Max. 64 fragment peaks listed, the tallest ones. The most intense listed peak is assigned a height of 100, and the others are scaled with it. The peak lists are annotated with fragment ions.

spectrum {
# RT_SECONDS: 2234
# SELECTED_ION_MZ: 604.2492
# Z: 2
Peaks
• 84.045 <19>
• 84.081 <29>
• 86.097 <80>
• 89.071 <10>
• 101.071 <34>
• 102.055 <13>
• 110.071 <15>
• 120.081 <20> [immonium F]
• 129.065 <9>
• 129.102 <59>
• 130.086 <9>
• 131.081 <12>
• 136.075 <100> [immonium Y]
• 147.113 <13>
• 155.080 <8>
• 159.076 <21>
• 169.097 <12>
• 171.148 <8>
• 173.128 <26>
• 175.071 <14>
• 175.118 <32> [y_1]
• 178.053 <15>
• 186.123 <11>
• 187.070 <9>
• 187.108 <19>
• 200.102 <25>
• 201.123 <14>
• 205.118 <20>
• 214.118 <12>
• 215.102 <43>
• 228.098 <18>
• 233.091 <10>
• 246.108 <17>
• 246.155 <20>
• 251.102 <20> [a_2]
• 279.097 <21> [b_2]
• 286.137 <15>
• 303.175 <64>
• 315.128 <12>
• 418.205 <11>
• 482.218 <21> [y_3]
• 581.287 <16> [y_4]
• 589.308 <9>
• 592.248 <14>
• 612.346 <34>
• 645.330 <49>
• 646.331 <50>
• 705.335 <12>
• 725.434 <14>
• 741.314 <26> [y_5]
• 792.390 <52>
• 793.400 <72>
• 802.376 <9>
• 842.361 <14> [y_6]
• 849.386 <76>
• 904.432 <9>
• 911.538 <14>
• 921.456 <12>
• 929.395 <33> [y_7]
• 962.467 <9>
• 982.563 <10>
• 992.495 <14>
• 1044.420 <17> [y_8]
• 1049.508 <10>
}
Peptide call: YDSTC[Carbamidomethyl]VFC[Carbamidomethyl]R
Conf.: very high
Modifications: carbamidomethylation on C5 and carbamidomethylation on C8; Share of listed intensity explained: 21%; Cleavages seen: 7 of 8; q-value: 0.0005; Protein match: Adenosine 5'-monophosphoramidase HINT3 (HINT3, Q9NQE9); Protein's organism: Homo sapiens; Measured neutral mass: 1206.484 Da

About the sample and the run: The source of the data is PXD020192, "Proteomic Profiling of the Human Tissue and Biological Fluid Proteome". Sample: Homo sapiens. The sample: material: frontal cortex; clinical group: normal. The protease here was trypsin. Instrument: Q Exactive HF, HCD.